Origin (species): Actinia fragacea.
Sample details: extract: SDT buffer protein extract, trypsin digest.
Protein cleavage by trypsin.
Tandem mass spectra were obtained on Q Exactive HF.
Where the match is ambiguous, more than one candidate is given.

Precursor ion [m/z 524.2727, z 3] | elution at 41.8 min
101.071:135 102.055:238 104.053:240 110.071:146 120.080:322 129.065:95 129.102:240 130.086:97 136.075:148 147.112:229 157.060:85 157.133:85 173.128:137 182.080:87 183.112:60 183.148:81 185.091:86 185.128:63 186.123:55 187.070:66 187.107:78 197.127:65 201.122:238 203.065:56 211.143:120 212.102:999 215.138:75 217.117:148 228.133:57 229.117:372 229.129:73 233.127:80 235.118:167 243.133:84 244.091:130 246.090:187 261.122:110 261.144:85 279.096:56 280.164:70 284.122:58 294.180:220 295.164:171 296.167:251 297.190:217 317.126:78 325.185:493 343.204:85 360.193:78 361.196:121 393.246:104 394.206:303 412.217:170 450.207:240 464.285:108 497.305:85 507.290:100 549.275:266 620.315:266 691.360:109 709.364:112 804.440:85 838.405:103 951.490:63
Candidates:
1. PHSQVALENMAVFK | 0.99
Chemical formula: C70H111N19O20S | Share of listed intensity explained: 35% | Backbone bonds with an ion: 10 of 13 | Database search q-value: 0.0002 | Source protein: Catenin alpha-2-like (LOC116299831, A0A6P8IB19) | Residues: 482-495 | Precursor neutral mass: 1569.796 Da | Residues the ladder does not order: P1-H2, S3-Q4, N9-M10
Identified fragments:
* 101.071 = imm(Q)
* 102.055 = imm(E)
* 104.053 = imm(M)
* 110.071 = imm(H)
* 120.080 = imm(F)
* 129.102 = y1-H2O
* 130.086 = y1-NH3
* 147.112 = y1
* 197.127 = y3²⁺
* 235.118 = b2
* 294.180 = y2
* 317.126 = int(NMA)
* 393.246 = y3
* 450.207 = b4
* 464.285 = y4
* 549.275 = b5
* 620.315 = b6
* 709.364 = y6
* 838.405 = y7
* 951.490 = y8